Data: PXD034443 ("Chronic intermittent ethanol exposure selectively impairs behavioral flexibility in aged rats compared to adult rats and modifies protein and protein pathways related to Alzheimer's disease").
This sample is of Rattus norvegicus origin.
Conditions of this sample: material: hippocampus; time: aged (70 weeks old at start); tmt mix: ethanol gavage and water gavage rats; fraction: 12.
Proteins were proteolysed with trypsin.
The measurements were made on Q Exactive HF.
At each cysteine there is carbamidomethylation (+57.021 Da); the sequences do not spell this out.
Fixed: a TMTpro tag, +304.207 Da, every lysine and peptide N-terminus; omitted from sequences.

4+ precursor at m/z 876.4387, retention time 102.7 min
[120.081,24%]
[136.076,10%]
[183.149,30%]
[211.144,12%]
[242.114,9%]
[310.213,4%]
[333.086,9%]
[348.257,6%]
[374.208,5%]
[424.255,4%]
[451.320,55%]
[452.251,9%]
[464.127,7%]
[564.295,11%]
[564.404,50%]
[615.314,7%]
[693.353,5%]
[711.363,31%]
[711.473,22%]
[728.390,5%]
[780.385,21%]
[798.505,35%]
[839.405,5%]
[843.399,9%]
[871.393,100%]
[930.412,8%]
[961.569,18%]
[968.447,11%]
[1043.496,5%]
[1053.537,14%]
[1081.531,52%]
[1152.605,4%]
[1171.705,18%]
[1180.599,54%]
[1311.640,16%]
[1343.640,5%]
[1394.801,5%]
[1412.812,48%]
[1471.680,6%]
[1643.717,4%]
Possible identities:
1. DGSFCPIVMCGDFNSVPGSPLYSFIK (confidence 99%)
Calculated mass: 3501.7268 Da; Error: -0.3 ppm; Matched intensity: 92%; Backbone bonds with an ion: 16 of 25; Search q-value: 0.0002; Source protein: Angel homolog 2 (Angel2, F1LT13); Position in protein: 340-365; Species: Rattus norvegicus; Precursor neutral mass: 3501.726 Da; Residues whose order the peaks leave open: D1-S3, G11-D12, F13-V16, P17-S19, P20-L21
Interpreted peaks:
  120.081 imm(F)
  136.076 imm(Y)
  183.149 PI-CO internal
  211.144 PI internal
  242.114 PGS internal
  310.213 PIV internal
  333.086 CGD internal
  374.208 PLY internal
  451.320 y1
  452.251 PGSPL internal
  464.127 MCGD internal
  564.295 b3
  564.404 y2
  615.314 PGSPLY internal
  693.353 b4-H2O
  711.363 b4
  711.473 y3
  798.505 y4
  843.399 a5
  871.393 b5
  961.569 y5
  968.447 b6
  1053.537 a7
  1081.531 b7
  1152.605 a8
  1171.705 y7
  1180.599 b8
  1311.640 b9
  1394.801 y10-H2O
  1412.812 y10
  1471.680 b10
  1643.717 b12